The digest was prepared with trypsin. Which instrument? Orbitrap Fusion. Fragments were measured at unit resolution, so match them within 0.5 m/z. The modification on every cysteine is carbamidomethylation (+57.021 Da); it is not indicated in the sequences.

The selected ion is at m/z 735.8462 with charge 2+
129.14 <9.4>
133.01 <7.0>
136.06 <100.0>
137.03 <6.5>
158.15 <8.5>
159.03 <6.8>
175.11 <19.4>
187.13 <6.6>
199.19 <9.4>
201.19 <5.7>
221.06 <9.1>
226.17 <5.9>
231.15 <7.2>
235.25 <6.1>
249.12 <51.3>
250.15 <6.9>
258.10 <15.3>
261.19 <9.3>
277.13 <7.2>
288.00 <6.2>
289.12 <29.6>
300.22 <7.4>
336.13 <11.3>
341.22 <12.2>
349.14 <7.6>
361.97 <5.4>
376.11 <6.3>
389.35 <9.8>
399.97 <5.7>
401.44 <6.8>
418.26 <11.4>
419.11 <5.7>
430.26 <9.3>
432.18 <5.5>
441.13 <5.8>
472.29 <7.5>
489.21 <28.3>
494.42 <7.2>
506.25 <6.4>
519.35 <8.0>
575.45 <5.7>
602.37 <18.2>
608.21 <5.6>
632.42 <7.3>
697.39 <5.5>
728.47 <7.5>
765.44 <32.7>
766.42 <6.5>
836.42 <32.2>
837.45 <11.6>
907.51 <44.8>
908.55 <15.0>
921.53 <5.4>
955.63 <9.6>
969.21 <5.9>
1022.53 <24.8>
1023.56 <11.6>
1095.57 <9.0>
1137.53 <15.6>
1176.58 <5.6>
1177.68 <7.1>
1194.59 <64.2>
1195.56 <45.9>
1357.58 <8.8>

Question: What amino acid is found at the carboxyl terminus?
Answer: Arginine [R].

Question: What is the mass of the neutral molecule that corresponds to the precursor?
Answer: Computed: 1469.678 Da. Method: (m/z − 1.00728) × 2.

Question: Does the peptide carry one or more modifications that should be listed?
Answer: None.

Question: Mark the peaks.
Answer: 175.11 is y1 +R, 289.12 is y3 +GG, 418.26 is y4 +E, 489.21 is y5 +A, 602.37 is y6 +L, 765.44 is y7 +Y, 836.42 is y8 +A, 907.51 is y9 +A, 1022.53 is y10 +D, 1137.53 is y11 +D, 1194.59 is y12 +G, 1357.58 is y13 +Y, 277.13 is b2 +LY, 158.15 is y1-17, 472.29 is y5-17, 1176.58 is y12-18, 1177.68 is y12-17, 432.18 is b4-17, 249.12 is a2, 136.06 is Y immonium, 766.42 is y7 M+1, 837.45 is y8 M+1, 908.55 is y9 M+1, 1023.56 is y10 M+1, 1195.56 is y12 M+1

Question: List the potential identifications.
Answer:
#1 LYGDDAAYLAEGGR | 0.99

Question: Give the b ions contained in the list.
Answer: b2.

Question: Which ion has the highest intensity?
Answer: It is Y immonium at m/z 136.06: the immonium ion of tyrosine.

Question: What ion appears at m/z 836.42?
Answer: m/z 836.42 is y8: the last 8 residues (AYLAEGGR), charge 1+.